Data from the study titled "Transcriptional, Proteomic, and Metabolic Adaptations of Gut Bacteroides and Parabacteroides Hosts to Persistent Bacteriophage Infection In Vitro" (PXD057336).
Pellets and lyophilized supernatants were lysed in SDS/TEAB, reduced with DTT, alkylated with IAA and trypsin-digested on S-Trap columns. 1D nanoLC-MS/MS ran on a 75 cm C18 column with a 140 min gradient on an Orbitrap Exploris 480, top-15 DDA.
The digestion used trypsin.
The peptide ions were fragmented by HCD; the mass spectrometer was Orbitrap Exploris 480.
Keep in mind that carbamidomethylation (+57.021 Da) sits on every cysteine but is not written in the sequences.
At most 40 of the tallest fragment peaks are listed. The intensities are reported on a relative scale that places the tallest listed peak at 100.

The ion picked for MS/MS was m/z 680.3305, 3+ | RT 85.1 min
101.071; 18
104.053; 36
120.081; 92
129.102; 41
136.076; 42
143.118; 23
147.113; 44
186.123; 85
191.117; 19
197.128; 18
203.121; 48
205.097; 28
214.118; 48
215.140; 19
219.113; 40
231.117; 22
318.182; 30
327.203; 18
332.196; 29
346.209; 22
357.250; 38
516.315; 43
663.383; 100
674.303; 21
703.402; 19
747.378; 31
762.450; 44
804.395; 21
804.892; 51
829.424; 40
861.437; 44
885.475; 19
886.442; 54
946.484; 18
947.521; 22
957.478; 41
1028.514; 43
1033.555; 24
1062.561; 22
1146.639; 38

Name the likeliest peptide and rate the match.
{"MVSCPVMTADGQVFGLAQK": "high, 99%"}

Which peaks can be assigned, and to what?
  147.113 y1
  346.209 y3
  516.315 y5
  663.383 y6
  332.196 y6^2
  762.450 y7
  947.521 y9
  1062.561 y10
  231.117 b2
  674.303 b6
  129.102 y1-H2O
  203.121 a2
  197.128 internal PV
  205.097 internal FG
  318.182 internal FGL
  101.071 Imm-Q
  104.053 Imm-M
  120.081 Imm-F

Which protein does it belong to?
Tetratricopeptide repeat protein (DW712_22450, A0A414KZF4, Bacteroides intestinalis), residues 166 to 184 (not unique: other genes encoding it, 2).

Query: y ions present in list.
y1, y3, y5, y6, y7, y9 and y10.

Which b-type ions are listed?
b2 and b6.